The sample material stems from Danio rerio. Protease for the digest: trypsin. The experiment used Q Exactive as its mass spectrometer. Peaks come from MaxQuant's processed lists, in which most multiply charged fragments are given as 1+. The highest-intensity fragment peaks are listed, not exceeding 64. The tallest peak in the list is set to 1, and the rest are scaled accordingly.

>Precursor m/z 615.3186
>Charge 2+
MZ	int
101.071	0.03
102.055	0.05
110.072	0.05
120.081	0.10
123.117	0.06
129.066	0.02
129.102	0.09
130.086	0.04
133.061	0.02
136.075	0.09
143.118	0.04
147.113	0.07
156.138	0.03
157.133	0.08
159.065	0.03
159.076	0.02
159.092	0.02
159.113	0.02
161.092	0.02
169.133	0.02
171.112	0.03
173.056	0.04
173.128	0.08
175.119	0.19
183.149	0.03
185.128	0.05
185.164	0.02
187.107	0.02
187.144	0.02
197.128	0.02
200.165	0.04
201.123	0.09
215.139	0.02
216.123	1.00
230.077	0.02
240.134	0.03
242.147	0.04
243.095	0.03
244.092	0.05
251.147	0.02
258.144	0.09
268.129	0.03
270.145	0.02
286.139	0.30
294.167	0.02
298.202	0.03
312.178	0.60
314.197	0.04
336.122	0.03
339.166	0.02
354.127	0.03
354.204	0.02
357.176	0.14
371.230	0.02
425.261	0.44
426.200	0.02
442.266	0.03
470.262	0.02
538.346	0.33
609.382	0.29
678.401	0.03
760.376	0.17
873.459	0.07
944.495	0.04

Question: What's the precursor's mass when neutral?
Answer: 1228.623 Da = 2 × (m/z − 1.00728).

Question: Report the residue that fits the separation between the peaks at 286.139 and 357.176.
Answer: Peak-to-peak difference 71.037; matches alanine (A), residue mass 71.037.

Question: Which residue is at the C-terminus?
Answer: It is arginine (R).

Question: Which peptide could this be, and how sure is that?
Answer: DGLALC(triox)ALIHR 90%

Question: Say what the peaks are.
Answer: imm(H) at 110.072, internal GL-CO at 143.118, internal LA-CO at 157.133, internal GL at 171.112, b2 at 173.056, y1 at 175.119, internal LA at 185.128, internal GLA at 242.147, a3 at 258.144, b3-H2O at 268.129, b3 at 286.139, y2-H2O at 294.167, y2 at 312.178, internal ALC(triox) at 336.122, b4-H2O at 339.166, b4 at 357.176, y3 at 425.261, a5 at 442.266, b5 at 470.262, y4 at 538.346, y5 at 609.382, y6 at 760.376, y7 at 873.459, y8 at 944.495

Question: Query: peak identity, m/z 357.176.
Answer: The ion b4 accounts for m/z 357.176: the first 4 residues (DGLA), charge 1+.

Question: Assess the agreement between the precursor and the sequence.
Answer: The error is -0.6 ppm relative to the theoretical m/z of 615.3190.

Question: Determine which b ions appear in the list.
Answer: b2, b3, b4 and b5.